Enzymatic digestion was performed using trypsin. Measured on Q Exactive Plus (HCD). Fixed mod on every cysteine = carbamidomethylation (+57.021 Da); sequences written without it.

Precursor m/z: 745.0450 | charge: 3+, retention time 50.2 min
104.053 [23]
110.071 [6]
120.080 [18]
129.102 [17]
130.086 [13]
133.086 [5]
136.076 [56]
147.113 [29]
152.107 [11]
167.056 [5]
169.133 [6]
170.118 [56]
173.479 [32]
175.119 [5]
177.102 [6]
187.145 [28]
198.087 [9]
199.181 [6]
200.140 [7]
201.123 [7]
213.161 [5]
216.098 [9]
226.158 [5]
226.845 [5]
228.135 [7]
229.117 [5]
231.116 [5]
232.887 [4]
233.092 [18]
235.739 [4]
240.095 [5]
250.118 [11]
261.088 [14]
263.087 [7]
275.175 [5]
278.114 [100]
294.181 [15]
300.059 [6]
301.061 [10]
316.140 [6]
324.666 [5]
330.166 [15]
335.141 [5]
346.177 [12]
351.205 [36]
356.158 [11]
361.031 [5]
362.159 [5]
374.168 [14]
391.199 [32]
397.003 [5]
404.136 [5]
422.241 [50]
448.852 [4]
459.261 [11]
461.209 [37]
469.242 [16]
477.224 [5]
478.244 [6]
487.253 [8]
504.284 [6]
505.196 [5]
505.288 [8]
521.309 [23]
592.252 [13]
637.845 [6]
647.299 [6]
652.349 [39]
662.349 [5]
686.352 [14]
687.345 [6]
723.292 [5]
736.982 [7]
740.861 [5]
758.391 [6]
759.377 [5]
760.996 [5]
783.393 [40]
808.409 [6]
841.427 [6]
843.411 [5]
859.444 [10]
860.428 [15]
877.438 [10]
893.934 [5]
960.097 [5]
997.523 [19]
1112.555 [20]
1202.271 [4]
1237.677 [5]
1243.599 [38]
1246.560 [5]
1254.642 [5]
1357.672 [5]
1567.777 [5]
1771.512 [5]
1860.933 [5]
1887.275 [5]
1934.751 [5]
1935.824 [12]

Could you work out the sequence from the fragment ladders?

The precursor's neutral mass is 2232.113 Da, given m/z 745.0450 and charge 3+.

Beginning at water plus a proton (19.018), read the y ions from the C-terminus:
y1 147.113: +128.095 = K
y2 294.181: +147.068 = F
y3 351.205: +57.024 = G
y4 422.241: +71.036 = A
y5 521.309: +99.068 = V
y6 652.349: +131.040 = M
y7 783.393: +131.044 = M
y(n) 997.523: +214.130 = a gap consistent with L/I + T
y(n) 1112.555: +115.032 = D
y(n) 1243.599: +131.044 = M
Interval from the last y ion to the full peptide (MH+): 989.52 = a stretch of undetermined residues

b series from the N-terminal end, starting value H+ (1.007):
b2 278.114: +277.107 = a gap consistent with N + Y
b3 391.199: +113.085 = L/I
b4 504.284: +113.085 = L/I
b6 662.349: +158.065 = a gap consistent with A + S, or G + T
b8 877.438: +215.089 = a gap consistent with N + T, or Q + S

From b 877.438, y 1243.599 and the neutral mass: 113.09 = L/I

The steps fix (277.107 Da)LL(158.065 Da)(215.089 Da)LMD(214.130 Da)MMVAGFK, where a mass stands for residues that they leave open. I and L are not distinguished.

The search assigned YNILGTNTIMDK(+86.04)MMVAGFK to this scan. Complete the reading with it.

277.107: YN, 277.106 by calculation
158.065: GT, 158.069 by calculation
215.089: NT, 215.091 by calculation
214.130: K(+86.04), 214.132 by calculation
The whole peptide comes to 2232.099 Da, against 2232.113 measured.

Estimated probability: 90%
Explained peaks:
y1: 147.113
y2: 294.181
y3: 351.205
y4: 422.241
y5: 521.309
y6: 652.349
y7: 783.393
y8: 997.523
y9: 1112.555
y10: 1243.599
b2: 278.114
b3: 391.199
b4: 504.284
b6: 662.349
b8: 877.438
y1-H2O: 129.102
y1-NH3: 130.086
b2-NH3: 261.088
b3-NH3: 374.168
b4-NH3: 487.253
b7-H2O: 758.391
b7-NH3: 759.377
b8-H2O: 859.444
b8-NH3: 860.428
a2: 250.118
int(TN-H2O): 198.087
int(NI-CO): 200.140
int(TN): 216.098
int(NI): 228.135
int(MV): 231.116
int(MM): 263.087
int(DK(+86.04)): 330.166
int(MMV): 362.159
int(MDK(+86.04)): 461.209
int(K(+86.04)MM): 477.224
int(MDK(+86.04)M): 592.252
M immonium: 104.053
F immonium: 120.080
Y immonium: 136.076